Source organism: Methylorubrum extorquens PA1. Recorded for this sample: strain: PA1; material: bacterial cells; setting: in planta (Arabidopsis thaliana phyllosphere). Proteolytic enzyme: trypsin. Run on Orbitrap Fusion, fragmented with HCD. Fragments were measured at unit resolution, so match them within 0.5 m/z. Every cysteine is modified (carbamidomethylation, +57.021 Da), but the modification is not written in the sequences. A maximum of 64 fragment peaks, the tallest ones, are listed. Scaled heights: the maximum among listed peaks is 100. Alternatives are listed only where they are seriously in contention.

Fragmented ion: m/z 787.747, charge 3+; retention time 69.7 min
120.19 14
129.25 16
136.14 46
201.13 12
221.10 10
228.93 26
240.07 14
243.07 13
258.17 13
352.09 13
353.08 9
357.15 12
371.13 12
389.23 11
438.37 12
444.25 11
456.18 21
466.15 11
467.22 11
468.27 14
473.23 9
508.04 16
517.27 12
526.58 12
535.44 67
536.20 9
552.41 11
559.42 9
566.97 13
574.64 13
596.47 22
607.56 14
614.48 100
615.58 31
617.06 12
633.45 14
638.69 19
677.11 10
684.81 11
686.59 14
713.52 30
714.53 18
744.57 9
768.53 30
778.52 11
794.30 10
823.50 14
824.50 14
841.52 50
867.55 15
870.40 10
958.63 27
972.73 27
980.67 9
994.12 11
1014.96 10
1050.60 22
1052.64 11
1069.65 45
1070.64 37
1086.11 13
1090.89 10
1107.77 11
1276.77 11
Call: QKLIEQFGYANPMQVPQIEK
Match confidence: near certain
Modifications: none
Calculated mass: 2360.2199 Da
Organism: Methylorubrum extorquens
Interpreted peaks:
614.48	y5
535.44	y9++
841.52	y7
136.14	imm. Y
1069.65	y9
1070.64	y9 isotope
615.58	y5 isotope
713.52	y6
972.73	y8
596.47	y5-H2O
714.53	y6 isotope
129.25	b2++ or y1-H2O
120.19	imm. F
823.50	y7-H2O
686.59	b12-H2O++
517.27	y4
389.23	y3
444.25	b7++
1052.64	y9-NH3